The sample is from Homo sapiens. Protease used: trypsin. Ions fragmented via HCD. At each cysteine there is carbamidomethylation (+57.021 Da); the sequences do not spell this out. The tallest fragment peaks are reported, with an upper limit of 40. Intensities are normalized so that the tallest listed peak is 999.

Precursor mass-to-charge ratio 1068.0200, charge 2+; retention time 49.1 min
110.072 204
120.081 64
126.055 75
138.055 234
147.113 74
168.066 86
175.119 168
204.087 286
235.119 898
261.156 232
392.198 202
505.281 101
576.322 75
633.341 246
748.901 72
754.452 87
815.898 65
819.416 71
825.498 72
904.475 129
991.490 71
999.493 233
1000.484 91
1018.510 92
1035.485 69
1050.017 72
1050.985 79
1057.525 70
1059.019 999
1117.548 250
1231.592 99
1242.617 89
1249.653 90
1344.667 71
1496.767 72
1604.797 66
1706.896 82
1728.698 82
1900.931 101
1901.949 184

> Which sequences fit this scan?
  HPSLNGGGALNGPGSWGALMGGK (confidence 0.99)

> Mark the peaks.
147.113: y1, 261.156: y3, 392.198: y4, 505.281: y5, 576.322: y6, 633.341: y7, 819.416: y8, 1117.548: y12, 1231.592: y13, 1344.667: y14, 1900.931: y21, 999.493: y22 2+, 235.119: b2, 904.475: b10, 1018.510: b11, 815.898: b18 2+, 1000.484: b11-H2O, 1057.525: b12-H2O, 1059.019: parent-H2O 2+, 110.072: immonium H, 1901.949: y21 M+1